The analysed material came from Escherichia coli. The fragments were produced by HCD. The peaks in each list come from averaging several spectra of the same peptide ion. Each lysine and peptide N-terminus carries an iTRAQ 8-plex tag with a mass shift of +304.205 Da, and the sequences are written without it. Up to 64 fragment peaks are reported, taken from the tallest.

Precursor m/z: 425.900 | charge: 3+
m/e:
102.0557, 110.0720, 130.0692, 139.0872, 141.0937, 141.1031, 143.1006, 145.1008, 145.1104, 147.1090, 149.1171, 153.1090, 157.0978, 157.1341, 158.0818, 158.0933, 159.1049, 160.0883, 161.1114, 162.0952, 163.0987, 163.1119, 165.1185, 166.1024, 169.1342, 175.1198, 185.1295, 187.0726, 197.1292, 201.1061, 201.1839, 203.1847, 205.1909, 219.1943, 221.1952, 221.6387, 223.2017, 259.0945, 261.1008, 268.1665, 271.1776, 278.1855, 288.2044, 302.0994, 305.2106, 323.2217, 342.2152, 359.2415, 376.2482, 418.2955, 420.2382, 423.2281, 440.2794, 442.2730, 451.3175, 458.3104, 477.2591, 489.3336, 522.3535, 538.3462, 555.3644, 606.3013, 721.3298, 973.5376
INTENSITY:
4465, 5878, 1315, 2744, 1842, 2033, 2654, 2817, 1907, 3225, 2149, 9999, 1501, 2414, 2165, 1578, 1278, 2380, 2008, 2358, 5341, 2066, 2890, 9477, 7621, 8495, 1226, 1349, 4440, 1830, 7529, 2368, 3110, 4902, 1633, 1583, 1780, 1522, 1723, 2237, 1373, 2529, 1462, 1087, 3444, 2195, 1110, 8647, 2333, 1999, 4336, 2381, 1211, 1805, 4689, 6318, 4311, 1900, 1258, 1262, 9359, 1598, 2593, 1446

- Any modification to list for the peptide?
  Yes, as follows: deamidation on N1.

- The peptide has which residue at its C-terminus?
  Residue: arginine (R).

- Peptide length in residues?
  Peptide length = 9 residues.

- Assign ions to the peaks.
  * 175.1198 = y1
* 288.2044 = y2
* 359.2415 = y3
* 458.3104 = y4
* 555.3644 = y5
* 278.1855 = y5 2+
* 420.2382 = b1
* 477.2591 = b2
* 606.3013 = b3
* 721.3298 = b4
* 158.0933 = y1-NH3
* 271.1776 = y2-NH3
* 342.2152 = y3-NH3
* 268.1665 = internal PVA
* 302.0994 = internal GED
* 102.0557 = imm(E)
* 305.2106 = whole tag

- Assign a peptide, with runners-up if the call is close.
    N[+0.9840]GEDPVAIR	99%

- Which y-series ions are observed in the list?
  y1, y2, y3, y4 and y5.

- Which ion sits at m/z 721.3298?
  m/z 721.3298 represents b4, namely the first 4 residues (NGED), charge 1+.

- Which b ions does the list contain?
  b1, b2, b3 and b4.

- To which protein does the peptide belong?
  Succinate dehydrogenase flavoprotein subunit (sdhA, P0AC41), residues 452 to 460.